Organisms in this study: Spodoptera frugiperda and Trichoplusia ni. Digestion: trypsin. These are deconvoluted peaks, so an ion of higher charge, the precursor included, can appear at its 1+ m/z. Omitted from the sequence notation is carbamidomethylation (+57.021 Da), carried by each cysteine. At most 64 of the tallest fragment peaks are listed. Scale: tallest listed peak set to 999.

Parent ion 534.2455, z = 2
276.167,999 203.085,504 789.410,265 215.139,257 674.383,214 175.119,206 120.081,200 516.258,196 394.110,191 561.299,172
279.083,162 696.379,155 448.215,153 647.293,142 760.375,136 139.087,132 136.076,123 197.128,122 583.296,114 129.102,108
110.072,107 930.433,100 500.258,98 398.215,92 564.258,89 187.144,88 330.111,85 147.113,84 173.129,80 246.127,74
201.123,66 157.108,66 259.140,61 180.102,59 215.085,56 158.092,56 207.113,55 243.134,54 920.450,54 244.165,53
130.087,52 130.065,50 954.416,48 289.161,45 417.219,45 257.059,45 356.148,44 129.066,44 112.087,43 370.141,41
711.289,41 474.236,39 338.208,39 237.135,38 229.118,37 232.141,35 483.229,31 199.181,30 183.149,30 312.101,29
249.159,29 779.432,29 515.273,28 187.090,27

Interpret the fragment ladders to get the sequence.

Since the precursor at m/z 534.2455 has charge 2+, its neutral mass is 1066.476 Da.

Reading the y ions from the C-terminus, with water plus a proton (19.018) as the start:
y1 175.119: +156.101 = R
y2 276.167: +101.048 = T
y4 448.215: +172.048 = maybe D + G; order not shown
y5 561.299: +113.084 = L/I
y6 674.383: +113.084 = L/I
y7 789.410: +115.027 = D
y8 920.450: +131.040 = M
Interval from the last y ion to the full peptide (MH+): 147.03 = M(+15.99)

In the b series, reading runs from the N-terminus and begins at a proton (1.007):
b2 279.083: +278.076 = maybe D + Y, or M + M(+15.99); order not shown
b3 394.110: +115.027 = D

Partial sequence: M[Oxidation]MDLL[172.048]TR. L stands for leucine or isoleucine, which have the same mass.

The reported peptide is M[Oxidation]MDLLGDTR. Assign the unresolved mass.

172.048 Da is GD, whose residues add up to 172.048.
Whole peptide: calculated 1066.479 Da, measured 1066.476.

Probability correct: 95%
Fragment matches: 112.09 Imm-R-NH3; 157.11 y1-H2O; 158.09 y1-NH3; 175.12 y1; 215.09 b2-CH4SO; 259.14 y2-NH3; 276.17 y2; 279.08 b2; 330.11 b3-CH4SO; 394.11 b3; 448.22 y4; 561.30 y5; 674.38 y6; 789.41 y7; 920.45 y8